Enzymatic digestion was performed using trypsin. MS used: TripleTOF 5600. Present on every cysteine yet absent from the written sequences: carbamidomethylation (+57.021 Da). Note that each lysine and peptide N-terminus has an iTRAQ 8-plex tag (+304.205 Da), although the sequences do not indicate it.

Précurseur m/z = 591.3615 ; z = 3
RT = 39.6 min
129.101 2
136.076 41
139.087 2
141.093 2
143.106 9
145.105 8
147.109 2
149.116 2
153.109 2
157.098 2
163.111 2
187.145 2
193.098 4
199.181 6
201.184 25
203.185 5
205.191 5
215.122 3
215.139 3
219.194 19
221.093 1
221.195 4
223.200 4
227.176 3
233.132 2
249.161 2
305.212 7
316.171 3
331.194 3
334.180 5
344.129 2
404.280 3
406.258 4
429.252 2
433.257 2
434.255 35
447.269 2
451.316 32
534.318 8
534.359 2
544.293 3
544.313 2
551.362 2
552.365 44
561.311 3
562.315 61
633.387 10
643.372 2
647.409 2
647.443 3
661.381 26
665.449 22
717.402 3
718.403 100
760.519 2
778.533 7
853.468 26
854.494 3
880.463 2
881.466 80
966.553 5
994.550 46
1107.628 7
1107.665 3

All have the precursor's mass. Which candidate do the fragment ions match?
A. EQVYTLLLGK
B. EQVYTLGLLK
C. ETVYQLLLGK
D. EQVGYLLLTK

Answer: D
Match counts for b and y ions: 4 for A, 4 for B, 2 for C and 11 for D.

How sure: 99%
Assignments: internal VG-CO 129.101; imm. Y 136.076; internal VG 157.098; internal LT-CO 187.145; internal GY-CO 193.098; internal LL-CO 199.181; internal LT 215.139; internal GY 221.093; internal LL 227.176; tag ion 305.212; a1 406.258; b1 434.255; y1 451.316; a2 534.318; y2-H2O 534.359; y2 552.365; b2 562.315; a3 633.387; b3-H2O 643.372; y3-H2O 647.443; b3 661.381; y3 665.449; b4 718.403; y4-H2O 760.519; y4 778.533; a5 853.468; b5 881.466; a6 966.553; b6 994.550; b7 1107.628